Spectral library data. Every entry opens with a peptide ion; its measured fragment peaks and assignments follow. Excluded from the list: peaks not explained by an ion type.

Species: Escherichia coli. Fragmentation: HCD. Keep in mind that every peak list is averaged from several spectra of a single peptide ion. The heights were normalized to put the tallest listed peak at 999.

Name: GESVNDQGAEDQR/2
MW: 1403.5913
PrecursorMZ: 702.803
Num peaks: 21
101.071 132 imm(Q)
102.055 48 imm(E)
175.120 199 y1
187.071 297 b2
217.082 101 ES internal
230.077 91 ND internal
245.077 117 ED internal
256.093 304 b3-H2O
274.104 283 b3
303.177 645 y2
355.163 216 b4-H2O
418.206 190 y3
444.172 63 AEDQ internal
547.250 195 y4
618.282 142 y5
675.303 804 y6
786.339 203 y7-NH3
803.363 370 y7
918.391 370 y8
1015.411 127 y9-NH3
1032.436 999 y9
Confidence: firm

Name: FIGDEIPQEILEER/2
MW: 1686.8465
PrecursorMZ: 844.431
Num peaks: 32
101.071 77 imm(Q)
102.055 67 imm(E)
112.087 47 imm(R-NH3)
120.081 682 imm(F)
143.118 42 IG-CO internal
158.093 61 y1-NH3
171.113 64 IG internal
173.056 102 GD internal
175.119 449 y1
183.150 61 IP-CO internal
211.145 36 IP internal
226.118 151 PQ internal
233.165 590 a2
245.077 58 DE internal
261.160 170 b2
286.141 75 IGD internal
302.098 228 GDE internal
304.162 159 y2
318.183 36 b3
355.161 236 PQE internal
433.207 109 b4
534.256 65 a5
546.289 68 y4
562.252 57 b5
659.375 90 y5
788.423 130 y6
916.475 64 y7
996.505 66 y8-NH3
1013.526 999 y8
1126.611 101 y9
1255.656 83 b11
1427.703 238 y12
Confidence: firm

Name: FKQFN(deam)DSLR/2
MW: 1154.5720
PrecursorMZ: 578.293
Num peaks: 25
84.045 113 imm(Q-NH3)
84.081 446 imm(K-NH3)
86.097 999 imm(L/I)
101.071 130 imm(Q)
112.087 42 imm(R-NH3)
120.081 483 imm(F)
158.092 55 y1-NH3
175.119 350 y1
201.123 57 SL internal
258.161 42 b2-H2O
259.144 73 b2-NH3
276.170 417 b2
375.235 308 y3
386.218 49 b3-H2O
404.229 264 b3
431.706 102 y7-H2O^2
490.262 419 y4
496.246 48 y8-NH3^2
504.759 252 y8^2
569.784 131 parent-NH3^2
605.289 469 y5
752.357 638 y6
862.405 114 y7-H2O
863.390 277 y7-NH3
880.415 800 y7
Confidence: firm